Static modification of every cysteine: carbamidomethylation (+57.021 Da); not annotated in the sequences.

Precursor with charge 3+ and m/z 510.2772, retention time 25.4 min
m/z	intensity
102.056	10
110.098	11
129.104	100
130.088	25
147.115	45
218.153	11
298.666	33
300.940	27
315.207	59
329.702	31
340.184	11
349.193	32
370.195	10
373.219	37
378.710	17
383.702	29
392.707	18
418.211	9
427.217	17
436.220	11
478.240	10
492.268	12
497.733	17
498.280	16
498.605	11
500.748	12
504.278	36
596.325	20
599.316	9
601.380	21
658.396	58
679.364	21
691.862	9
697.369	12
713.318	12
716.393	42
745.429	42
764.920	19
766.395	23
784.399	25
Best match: PGIRGDTSSGGTKPAK
Estimated confidence: 90%
Alternative assignments: none
Modified residues: none | Elemental formula: C63H109N21O23 | Explained intensity: 81% | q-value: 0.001 | Protein: Elongation factor P (efp, A0A2R8A278) | Protein's organism: Carnobacterium divergens | Precursor neutral mass: 1527.810 Da | Peptide ends: one end was not made by the enzyme | Order not fixed by the main ion series: G2-D6, G11-K13
Fragment annotation: {"y1": 147.115, "y2": 218.153, "y3": 315.207, "y6": 601.380, "y7": 658.396, "y7^2+": 329.702, "y8": 745.429, "y8^2+": 373.219, "y15^2+": 716.393, "b6": 596.325, "b6^2+": 298.666, "b7": 697.369, "b7^2+": 349.193, "b8": 784.399, "b8^2+": 392.707, "b9^2+": 436.220, "b15^2+": 691.862, "y1-H2O": 129.104, "y1-NH3": 130.088, "b7-H2O": 679.364, "b7-H2O^2+": 340.184, "b8-H2O": 766.395, "b8-H2O^2+": 383.702, "b9-H2O^2+": 427.217, "p-H2O^3+": 504.278, "p^2+": 764.920}

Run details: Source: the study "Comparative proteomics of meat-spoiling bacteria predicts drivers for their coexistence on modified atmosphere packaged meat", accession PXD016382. Digested with trypsin. Acquired on Q Exactive HF-X with HCD.